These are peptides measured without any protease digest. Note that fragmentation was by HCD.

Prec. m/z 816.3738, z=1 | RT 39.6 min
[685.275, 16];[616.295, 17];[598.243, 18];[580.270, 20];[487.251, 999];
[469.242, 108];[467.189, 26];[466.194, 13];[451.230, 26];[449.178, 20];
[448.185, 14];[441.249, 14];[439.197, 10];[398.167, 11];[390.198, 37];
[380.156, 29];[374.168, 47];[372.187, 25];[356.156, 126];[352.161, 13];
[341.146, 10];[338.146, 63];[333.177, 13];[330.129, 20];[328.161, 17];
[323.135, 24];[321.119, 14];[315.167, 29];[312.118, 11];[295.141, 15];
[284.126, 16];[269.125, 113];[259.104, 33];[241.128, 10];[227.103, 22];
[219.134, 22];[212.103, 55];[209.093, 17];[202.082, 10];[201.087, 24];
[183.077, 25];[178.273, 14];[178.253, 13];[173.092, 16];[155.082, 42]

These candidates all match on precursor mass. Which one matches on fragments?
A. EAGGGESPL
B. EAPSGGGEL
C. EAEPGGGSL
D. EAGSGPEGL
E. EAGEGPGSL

(C)

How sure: 0.99
Ion assignments: y2 219.13, y4 333.18, y5 390.20, y6 487.25, y7 616.30, b2 201.09, b3 330.13, b7 598.24, b8 685.28, y4-18 315.17, y5-18 372.19, y6-18 469.24, b5-18 466.19, a2 173.09, internal PG 155.08, internal GGS 202.08, internal EP-18 209.09, internal PGG 212.10, internal EP 227.10, internal GGGS 259.10, internal PGGG 269.13, internal EPG 284.13, internal EPGG 341.15, internal PGGGS 356.16